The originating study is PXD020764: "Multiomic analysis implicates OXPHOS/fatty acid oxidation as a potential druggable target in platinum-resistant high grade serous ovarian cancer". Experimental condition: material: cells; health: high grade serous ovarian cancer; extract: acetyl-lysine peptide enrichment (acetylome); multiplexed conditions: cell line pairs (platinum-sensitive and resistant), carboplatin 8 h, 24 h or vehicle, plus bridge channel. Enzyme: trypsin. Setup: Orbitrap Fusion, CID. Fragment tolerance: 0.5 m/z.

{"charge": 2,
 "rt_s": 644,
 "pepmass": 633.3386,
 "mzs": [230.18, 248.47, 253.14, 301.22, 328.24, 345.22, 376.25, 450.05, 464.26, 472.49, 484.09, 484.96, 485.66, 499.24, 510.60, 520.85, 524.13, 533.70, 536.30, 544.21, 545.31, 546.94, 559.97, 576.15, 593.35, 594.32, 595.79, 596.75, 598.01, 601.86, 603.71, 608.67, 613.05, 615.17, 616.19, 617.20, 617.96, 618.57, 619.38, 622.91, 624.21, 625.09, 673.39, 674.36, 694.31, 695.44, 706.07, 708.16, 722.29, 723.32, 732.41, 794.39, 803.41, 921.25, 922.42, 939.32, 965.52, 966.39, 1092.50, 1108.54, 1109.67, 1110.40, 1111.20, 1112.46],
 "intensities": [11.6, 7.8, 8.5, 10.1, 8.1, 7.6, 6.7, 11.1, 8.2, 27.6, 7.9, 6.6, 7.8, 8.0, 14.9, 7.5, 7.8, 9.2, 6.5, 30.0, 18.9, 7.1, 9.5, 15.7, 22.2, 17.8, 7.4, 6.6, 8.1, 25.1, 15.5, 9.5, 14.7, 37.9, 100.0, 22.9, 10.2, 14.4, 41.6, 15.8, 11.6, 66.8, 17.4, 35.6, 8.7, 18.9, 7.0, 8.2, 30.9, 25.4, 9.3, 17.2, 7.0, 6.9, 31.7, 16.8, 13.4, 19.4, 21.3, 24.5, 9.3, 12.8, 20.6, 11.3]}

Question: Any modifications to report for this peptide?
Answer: Yes, a TMT 6/10/11-plex tag on the N-terminus and acetylation on K7.

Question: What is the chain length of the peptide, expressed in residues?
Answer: The peptide is 8 residues long.

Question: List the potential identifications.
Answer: (tmt)-AYEEAQK(ac)R (very high, 99%)

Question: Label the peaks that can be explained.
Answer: 301.22 (b_1+) | 328.24 (y_2-NH3+ or y_5-H2O++) | 345.22 (y_2+) | 464.26 (b_2+) | 544.21 (y_4+) | 593.35 (b_3+) | 624.21 (prec-H2O++) | 673.39 (y_5+) | 722.29 (b_4+) | 921.25 (b_6+) | 965.52 (y_7+)